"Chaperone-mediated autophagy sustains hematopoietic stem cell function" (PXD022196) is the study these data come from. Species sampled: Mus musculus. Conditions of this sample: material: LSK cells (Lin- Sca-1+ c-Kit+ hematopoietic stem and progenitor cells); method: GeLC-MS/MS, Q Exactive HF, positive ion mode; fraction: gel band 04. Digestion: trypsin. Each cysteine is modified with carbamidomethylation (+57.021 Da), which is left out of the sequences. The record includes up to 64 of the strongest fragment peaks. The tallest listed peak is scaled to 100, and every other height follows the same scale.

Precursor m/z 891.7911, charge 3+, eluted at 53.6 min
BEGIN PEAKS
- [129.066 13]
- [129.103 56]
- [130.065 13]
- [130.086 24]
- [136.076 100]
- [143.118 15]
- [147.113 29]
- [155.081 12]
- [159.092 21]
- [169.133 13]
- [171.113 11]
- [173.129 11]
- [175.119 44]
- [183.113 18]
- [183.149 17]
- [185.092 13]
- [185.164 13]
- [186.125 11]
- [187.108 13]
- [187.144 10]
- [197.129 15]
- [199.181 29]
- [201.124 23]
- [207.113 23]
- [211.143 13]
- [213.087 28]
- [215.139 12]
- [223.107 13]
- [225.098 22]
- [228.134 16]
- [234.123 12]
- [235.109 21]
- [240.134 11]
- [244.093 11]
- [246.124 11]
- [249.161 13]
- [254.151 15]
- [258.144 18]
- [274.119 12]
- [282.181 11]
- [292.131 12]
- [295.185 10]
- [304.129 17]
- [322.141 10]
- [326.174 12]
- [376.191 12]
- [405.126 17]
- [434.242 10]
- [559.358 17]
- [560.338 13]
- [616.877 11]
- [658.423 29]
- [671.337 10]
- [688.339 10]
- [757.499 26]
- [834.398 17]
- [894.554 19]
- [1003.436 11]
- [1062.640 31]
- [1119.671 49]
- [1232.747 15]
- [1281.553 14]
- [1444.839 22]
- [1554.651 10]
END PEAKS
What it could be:
* VSFSYAGLSSDDPDLGPAHVVTVIAR	probable
Molecular formula: C119H185N31O39; Calculated mass: 2672.3446 Da; Precursor mass error: +2.6 ppm; Explained intensity: 41%; Bonds covered: 10 of 25; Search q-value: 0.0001; Protein: Transmembrane protein 43 (Tmem43, Q9DBS1); Organism: Mus musculus; Order not shown by the fragments: V1-S2, F3-D12, P13-D14, P17-A18, T22-A25
Matched peaks:
BEGIN PEAKS
- [129.066 13] <?>
- [129.103 56] <?>
- [130.065 13] <?>
- [130.086 24] <?>
- [136.076 100] <Y immonium>
- [143.118 15] <?>
- [147.113 29] <?>
- [155.081 12] <?>
- [159.092 21] <?>
- [169.133 13] <?>
- [171.113 11] <?>
- [173.129 11] <?>
- [175.119 44] <y1+>
- [183.113 18] <?>
- [183.149 17] <?>
- [185.092 13] <?>
- [185.164 13] <?>
- [186.125 11] <?>
- [187.108 13] <b2+>
- [187.144 10] <?>
- [197.129 15] <?>
- [199.181 29] <?>
- [201.124 23] <?>
- [207.113 23] <?>
- [211.143 13] <?>
- [213.087 28] <?>
- [215.139 12] <?>
- [223.107 13] <?>
- [225.098 22] <?>
- [228.134 16] <?>
- [234.123 12] <?>
- [235.109 21] <?>
- [240.134 11] <internal GLS-H2O>
- [244.093 11] <?>
- [246.124 11] <?>
- [249.161 13] <?>
- [254.151 15] <?>
- [258.144 18] <internal GLS>
- [274.119 12] <?>
- [282.181 11] <?>
- [292.131 12] <internal YAG>
- [295.185 10] <?>
- [304.129 17] <internal SFS-H2O>
- [322.141 10] <internal SFS>
- [326.174 12] <internal PDL>
- [376.191 12] <?>
- [405.126 17] <internal SSDD>
- [434.242 10] <?>
- [559.358 17] <y5+>
- [560.338 13] <y11++>
- [616.877 11] <y12++>
- [658.423 29] <y6+>
- [671.337 10] <?>
- [688.339 10] <?>
- [757.499 26] <y7+>
- [834.398 17] <?>
- [894.554 19] <y8+>
- [1003.436 11] <?>
- [1062.640 31] <y10+>
- [1119.671 49] <y11+>
- [1232.747 15] <y12+>
- [1281.553 14] <?>
- [1444.839 22] <y14+>
- [1554.651 10] <?>
END PEAKS